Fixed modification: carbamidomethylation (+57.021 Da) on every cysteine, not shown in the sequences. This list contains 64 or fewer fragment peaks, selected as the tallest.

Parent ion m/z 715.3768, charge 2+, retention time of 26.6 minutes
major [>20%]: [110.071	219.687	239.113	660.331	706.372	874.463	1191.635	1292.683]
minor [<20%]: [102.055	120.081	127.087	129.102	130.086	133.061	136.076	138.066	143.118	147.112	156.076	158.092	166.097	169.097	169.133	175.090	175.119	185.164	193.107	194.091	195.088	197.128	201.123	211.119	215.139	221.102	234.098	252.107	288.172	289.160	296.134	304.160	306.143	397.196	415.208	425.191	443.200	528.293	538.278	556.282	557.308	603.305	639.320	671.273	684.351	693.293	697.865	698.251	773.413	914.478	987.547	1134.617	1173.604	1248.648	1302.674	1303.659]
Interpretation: HTGFLTIGGIEER
Confidence: high
Not ruled out: n/a
Mods: none
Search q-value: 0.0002
Species: Plasmodium falciparum
Measured neutral mass: 1428.739 Da
Fragment ions: 102.055 (immonium E), 110.071 (immonium H), 120.081 (immonium F), 158.092 (y1-NH3), 175.119 (y1), 197.128 (internal LT-H2O), 211.119 (a2), 215.139 (internal LT), 221.102 (b2-H2O), 239.113 (b2), 296.134 (b3), 304.160 (y2), 306.143 (internal TGF), 415.208 (a4), 425.191 (b4-H2O), 443.200 (b4), 528.293 (a5), 538.278 (b5-H2O), 556.282 (b5), 603.305 (y5), 639.320 (b6-H2O), 660.331 (y6), 706.372 (parent-H2O^2+), 773.413 (y7), 874.463 (y8), 987.547 (y9), 1134.617 (y10), 1191.635 (y11), 1292.683 (y12)

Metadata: The analysed material came from Plasmodium falciparum 3D7. Sample conditions: genotype: episomal PfRbx1-myc expression; treatment: Myc-Trap immunoprecipitation; extract: anti-Myc immunoprecipitate eluate. Enzymatic digestion was performed using trypsin. Mass spectrometer: Q Exactive HF. Fragmentation method: HCD.